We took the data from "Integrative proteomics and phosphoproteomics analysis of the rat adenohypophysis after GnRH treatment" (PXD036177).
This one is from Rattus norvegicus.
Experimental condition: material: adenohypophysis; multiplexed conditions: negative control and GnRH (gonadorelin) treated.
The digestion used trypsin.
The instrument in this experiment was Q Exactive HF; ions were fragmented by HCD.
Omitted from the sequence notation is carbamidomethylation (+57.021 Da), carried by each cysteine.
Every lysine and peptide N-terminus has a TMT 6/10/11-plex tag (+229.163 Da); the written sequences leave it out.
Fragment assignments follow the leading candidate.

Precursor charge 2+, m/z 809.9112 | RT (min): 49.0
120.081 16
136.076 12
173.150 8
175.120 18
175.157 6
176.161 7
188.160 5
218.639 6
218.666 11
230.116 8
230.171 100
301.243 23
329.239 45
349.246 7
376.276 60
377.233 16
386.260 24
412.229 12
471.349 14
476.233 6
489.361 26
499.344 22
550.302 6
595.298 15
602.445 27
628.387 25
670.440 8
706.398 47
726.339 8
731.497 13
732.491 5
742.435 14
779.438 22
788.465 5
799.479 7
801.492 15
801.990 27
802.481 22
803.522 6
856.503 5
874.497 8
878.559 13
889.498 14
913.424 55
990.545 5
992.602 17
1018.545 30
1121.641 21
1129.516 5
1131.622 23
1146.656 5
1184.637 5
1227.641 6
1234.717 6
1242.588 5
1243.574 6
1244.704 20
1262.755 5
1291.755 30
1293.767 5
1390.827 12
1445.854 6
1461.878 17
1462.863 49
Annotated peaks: 175.12 [y1 +R]; 913.42 [y7]; 1129.52 [y9 +TD]; 1242.59 [y10 +I]; 377.23 [b1 +F]; 706.40 [b4 +ITD]; 874.50 [b6 +PA]; 1184.64 [b8 +YF]; 349.25 [a1]; 120.08 [immonium F]; 136.08 [immonium Y]; 230.17 [cleaved tag]
Leading candidate: FITDPAYFMER, probability 99%
Modified residues: only the fixed ones; Formula: C73[13C]4H112N15[15N]O20S; Monoisotopic mass: 1617.8064 Da; Cleavages seen: 6 of 10; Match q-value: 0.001; From protein: Huntingtin-associated protein 1 (Hap1, P54256); Organism: Rattus norvegicus; Neutral mass: 1617.808 Da; Order not shown by the fragments: T3-D4, P5-A6, Y7-F8, M9-E10
Another precursor seems to contribute: VGIENFELLK, charge 2, m/z 810.50; its peaks: 376.28 [y1]; 386.26 [b2]; 489.36 [y2]; 499.34 [b3]; 602.45 [y3]; 628.39 [b4]; 742.44 [b5]; 878.56 [y5]; 889.50 [b6]; 992.60 [y6]; 1018.55 [b7]; 1121.64 [y7]; 1131.62 [b8]; 1291.76 [y9]